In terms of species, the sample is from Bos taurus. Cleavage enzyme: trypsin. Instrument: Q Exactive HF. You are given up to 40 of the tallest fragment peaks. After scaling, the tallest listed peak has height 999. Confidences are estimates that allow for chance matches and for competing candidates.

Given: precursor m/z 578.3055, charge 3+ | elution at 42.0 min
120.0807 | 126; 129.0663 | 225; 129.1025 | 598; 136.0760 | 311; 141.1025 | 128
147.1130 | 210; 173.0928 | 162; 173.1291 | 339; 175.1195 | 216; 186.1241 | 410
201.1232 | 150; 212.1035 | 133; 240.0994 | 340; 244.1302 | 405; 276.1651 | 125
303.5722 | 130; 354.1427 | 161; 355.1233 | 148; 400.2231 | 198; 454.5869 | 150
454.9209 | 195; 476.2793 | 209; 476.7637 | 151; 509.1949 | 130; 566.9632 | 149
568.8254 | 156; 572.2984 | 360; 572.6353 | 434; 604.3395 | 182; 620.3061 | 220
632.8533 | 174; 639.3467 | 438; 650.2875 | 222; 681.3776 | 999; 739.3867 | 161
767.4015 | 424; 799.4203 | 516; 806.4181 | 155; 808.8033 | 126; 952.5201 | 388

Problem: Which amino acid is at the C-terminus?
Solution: It is arginine (R).

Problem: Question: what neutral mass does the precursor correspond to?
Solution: 1731.895 Da, found by subtracting 1.00728 from the m/z and multiplying the difference by 3.

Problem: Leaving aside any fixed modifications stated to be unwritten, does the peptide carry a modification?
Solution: No.

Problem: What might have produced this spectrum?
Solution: QQDPGAALGKQYSLTR, almost certain, 99%

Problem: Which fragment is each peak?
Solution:
681.3776  y(13)²⁺
639.3467  y(5)
572.6353  prec-NH3³⁺
767.4015  y(6)
186.1241  y(3)-H2O²⁺
952.5201  y(8)
572.2984  prec-H2O³⁺
240.0994  b(2)-NH3
173.1291  internal SL-CO
136.0760  immonium Y
129.0663  internal GA
650.2875  b(7)-H2O
620.3061  b(12)-H2O²⁺
175.1195  y(1)
476.2793  y(4)
454.9209  y(13)³⁺ M+1
604.3395  y(11)²⁺
632.8533  y(12)²⁺
354.1427  b(3)-H2O
568.8254  y(10)²⁺
476.7637  y(8)²⁺
454.5869  y(13)³⁺
201.1232  internal SL
355.1233  b(3)-NH3
509.1949  b(5)-NH3
276.1651  y(2)